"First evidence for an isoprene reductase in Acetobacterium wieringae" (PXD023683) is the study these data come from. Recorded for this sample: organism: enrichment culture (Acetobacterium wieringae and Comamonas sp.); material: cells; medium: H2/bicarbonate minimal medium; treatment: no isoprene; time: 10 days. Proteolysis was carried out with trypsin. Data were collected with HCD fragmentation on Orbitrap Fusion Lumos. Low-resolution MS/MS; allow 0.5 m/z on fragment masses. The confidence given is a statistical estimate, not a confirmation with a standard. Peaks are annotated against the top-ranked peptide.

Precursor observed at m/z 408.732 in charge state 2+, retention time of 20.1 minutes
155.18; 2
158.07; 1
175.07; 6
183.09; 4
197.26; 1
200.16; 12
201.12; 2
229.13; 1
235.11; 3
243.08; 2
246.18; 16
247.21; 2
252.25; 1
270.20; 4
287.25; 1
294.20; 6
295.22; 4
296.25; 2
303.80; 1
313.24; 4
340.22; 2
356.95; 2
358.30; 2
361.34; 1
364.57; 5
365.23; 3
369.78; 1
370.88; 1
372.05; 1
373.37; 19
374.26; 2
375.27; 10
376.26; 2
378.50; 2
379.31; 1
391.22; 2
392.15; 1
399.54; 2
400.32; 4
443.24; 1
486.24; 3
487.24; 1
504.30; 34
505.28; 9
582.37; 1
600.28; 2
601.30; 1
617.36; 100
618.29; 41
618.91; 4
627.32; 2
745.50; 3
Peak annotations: 175.07: y1, 246.18: y2, 375.27: y3, 504.30: y4, 617.36: y5, 745.50: y6, 373.37: y6(2+), 200.16: b2, 313.24: b3, 358.30: y3-NH3, 486.24: y4-H2O, 183.09: b2-NH3, 376.26: y3 iso1, 505.28: y4 iso1, 618.29: y5 iso1
Sequences that fit:
  AKLEEAR	99%
PTMs: none
Elemental formula: C34H61N11O12
Theoretical neutral mass: 815.4501 Da
Neutral mass: 815.449 Da
Order taken from the database: none